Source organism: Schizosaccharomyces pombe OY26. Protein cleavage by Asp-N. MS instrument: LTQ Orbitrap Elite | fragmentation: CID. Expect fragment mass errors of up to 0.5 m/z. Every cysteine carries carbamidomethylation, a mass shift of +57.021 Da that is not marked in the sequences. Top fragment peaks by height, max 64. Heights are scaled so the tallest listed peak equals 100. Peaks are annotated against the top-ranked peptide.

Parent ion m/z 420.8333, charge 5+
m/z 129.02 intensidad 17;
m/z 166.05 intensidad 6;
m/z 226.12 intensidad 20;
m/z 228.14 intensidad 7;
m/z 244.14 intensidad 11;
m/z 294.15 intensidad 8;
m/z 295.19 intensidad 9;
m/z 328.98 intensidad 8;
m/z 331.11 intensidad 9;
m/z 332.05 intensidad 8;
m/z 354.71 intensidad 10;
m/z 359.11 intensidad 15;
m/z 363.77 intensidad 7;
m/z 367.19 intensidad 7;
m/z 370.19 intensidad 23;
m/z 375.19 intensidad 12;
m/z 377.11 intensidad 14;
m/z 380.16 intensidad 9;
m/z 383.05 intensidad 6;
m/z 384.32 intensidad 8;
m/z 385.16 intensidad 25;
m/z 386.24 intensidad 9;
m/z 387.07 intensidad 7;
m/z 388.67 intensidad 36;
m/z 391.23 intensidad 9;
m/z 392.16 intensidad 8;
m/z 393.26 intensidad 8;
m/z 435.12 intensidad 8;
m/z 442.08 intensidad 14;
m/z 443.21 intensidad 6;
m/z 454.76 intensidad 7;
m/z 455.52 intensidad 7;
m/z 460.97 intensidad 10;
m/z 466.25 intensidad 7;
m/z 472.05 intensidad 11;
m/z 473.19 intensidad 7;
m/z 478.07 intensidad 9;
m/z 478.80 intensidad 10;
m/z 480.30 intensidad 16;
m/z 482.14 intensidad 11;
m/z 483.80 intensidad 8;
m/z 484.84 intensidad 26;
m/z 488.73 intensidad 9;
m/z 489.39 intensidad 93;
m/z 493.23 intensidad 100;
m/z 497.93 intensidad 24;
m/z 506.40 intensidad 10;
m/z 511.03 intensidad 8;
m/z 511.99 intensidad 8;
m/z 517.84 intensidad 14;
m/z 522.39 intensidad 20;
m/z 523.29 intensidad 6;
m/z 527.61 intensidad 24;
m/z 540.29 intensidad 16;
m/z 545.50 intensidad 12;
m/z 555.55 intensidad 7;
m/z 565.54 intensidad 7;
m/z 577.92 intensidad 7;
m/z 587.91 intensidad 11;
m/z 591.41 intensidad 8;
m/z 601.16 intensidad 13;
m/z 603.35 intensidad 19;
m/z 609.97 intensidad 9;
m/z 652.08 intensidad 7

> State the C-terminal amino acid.
Phenylalanine, symbol F.

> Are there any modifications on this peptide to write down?
Yes. Reportable: acetylation on the N-terminus.

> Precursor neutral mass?
The m/z less the proton mass (1.00728), all multiplied by 5, is 2099.130 Da.

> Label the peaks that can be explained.
ion	m/z
y1	166.05
y2	294.15
y4	522.39
y8^2	545.50
y9^2	609.97
b3	370.19
b8^2	442.08
b9^2	506.40
b10^2	587.91
b11^2	652.08
b4-NH3	466.25
y4 M+1	523.29

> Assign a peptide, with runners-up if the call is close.
[Acetyl]-AKKLSSPKEYKEFIDKF (confidence 0.99)